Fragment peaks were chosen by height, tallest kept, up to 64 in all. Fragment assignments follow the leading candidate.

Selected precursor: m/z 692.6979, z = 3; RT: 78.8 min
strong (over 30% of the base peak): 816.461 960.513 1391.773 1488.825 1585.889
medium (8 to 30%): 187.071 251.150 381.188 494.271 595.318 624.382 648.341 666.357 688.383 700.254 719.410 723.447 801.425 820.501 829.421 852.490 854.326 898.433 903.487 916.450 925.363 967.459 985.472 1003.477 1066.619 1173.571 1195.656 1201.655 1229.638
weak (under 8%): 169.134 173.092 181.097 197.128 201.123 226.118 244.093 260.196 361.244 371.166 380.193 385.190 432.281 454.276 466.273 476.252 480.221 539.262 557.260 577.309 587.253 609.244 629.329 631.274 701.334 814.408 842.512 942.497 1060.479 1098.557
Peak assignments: 260.196 y2 +LK | 361.244 y3 +T | 432.281 y4 +A | 719.410 y7 +GMV | 816.461 y8 +P | 903.487 y9 +S | 960.513 y10 +G | 381.188 b4 | 494.271 b5 +L | 595.318 b6 +T | 666.357 b7 +A | 829.421 b8 +Y | 916.450 b9 +S | 1003.477 b10 +S | 942.497 y10-H2O | 1229.638 y13-H2O | 226.118 b3-H2O | 577.309 b6-H2O | 648.341 b7-H2O | 898.433 b9-H2O | 985.472 b10-H2O | 1098.557 b11-H2O | 466.273 a5 | 801.425 a8 | 173.092 internal-TA | 201.123 internal-SL | 385.190 internal-PGMV
Top hit: SGVHLTAYSSLGSPGMVATLK, probability 99%
Modifications: none
Elemental formula: C91H150N24O29S
Calculated mass: 2075.0721 Da
Share of listed intensity explained: 43%
Bond coverage: 14 of 20
Stretches of unproven order: S1-H4, G15-V17, L20-K21
Another precursor seems to contribute: LHEC(cam)C(cam)PGAEAGPPPVETLEVGIGHLK (4+), giving 251.150 b2 | 380.193 b3 | 454.276 y4 | 624.382 y6 | 700.254 b5 | 723.447 y7 | 852.490 y8 | 854.326 b7 | 925.363 b8 | 1066.619 y10 | 1585.889 y15

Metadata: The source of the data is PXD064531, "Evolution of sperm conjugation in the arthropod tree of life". Conditions of this sample: organism: Cuerna striata; material: spermatostyles (pooled from several males); extract: SDS-PAGE gel slice, in-gel tryptic digest; fraction: gel slice 3. The protease here was trypsin. Run on Orbitrap Fusion Lumos.